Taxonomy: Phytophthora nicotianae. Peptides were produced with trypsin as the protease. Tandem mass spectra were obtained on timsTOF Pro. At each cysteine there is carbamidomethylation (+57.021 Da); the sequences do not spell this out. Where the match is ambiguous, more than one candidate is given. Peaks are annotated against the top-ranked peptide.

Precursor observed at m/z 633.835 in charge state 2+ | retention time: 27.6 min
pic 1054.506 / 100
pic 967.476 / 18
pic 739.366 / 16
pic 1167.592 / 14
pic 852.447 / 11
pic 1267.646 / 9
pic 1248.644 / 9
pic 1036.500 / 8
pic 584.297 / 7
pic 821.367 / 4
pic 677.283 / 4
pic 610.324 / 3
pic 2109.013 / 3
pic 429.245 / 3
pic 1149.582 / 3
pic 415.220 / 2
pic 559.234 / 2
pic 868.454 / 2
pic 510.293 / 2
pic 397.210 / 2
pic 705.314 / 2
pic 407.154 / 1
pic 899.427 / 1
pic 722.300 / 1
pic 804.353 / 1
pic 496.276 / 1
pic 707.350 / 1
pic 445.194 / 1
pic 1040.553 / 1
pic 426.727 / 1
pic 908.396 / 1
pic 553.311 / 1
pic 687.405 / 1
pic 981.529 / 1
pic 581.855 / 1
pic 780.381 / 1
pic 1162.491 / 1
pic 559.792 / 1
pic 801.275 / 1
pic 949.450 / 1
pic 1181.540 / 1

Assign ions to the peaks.
496.276 y4+ | 610.324 y5+ +N | 739.366 y6+ +E | 852.447 y7+ +L | 426.727 y7++ | 967.476 y8+ +D | 1054.506 y9+ +S | 1167.592 y10+ +L | 584.297 y10++ | 415.220 b4+ | 1036.500 y9-H2O+ | 1149.582 y10-H2O+ | 397.210 b4-H2O+ | 510.293 b5-H2O+ | 407.154 internal ENY | 445.194 internal SDLE

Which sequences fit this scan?
* VLSDLENYVSK [99%]